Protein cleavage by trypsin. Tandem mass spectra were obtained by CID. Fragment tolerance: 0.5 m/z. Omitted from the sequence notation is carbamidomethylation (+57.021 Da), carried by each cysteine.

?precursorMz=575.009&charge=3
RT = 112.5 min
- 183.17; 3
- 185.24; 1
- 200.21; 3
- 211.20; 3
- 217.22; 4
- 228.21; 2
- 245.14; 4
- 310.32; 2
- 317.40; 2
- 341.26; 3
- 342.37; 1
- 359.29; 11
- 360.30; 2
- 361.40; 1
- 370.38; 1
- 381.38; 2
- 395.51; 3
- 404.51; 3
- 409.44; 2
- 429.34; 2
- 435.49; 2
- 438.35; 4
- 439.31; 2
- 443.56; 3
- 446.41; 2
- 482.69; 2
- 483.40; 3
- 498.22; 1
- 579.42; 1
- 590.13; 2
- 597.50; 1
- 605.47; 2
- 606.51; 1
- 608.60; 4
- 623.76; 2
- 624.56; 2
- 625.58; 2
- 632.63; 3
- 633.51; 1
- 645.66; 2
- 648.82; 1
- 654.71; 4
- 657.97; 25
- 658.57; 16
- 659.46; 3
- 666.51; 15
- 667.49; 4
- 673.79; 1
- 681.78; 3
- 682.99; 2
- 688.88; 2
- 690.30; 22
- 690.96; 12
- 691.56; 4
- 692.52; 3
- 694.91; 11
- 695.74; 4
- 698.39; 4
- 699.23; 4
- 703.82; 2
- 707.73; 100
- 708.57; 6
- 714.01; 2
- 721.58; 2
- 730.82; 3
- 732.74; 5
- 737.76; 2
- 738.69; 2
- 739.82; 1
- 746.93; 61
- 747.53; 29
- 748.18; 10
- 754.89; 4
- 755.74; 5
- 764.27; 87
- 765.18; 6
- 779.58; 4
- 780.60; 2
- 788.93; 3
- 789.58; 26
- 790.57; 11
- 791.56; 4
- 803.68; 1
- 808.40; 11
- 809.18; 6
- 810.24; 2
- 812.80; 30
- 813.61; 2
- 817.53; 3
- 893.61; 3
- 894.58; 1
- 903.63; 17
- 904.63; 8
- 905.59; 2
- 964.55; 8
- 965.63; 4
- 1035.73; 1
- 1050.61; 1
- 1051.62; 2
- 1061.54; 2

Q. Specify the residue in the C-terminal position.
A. K, that is, lysine.

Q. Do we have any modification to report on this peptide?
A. The answer is no.

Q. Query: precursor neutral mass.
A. Computed: 1722.005 Da. Method: (m/z − 1.00728) × 3.

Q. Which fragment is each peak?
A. 707.73 is y13^2, 764.27 is y14^2, 812.80 is y15^2, 657.97 is y12^2, 694.91 is b13-H2O^2, 817.53 is y8, 788.93 is b15^2, 310.32 is b3, 446.41 is y4

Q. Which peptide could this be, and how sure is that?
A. VPLVVRLEGTNVELGK - 0.99

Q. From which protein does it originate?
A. Succinate--CoA ligase [ADP-forming] subunit beta (sucC, Q6MGW1, Bdellovibrio bacteriovorus), residues 343 to 358.

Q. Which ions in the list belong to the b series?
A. b3 and b15.

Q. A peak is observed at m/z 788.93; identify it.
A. Peak at m/z 788.93, assigned b15^2: the first 15 residues (VPLVVRLEGTNVELG), charge 2+.

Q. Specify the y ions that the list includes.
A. y4, y8, y12, y13, y14 and y15.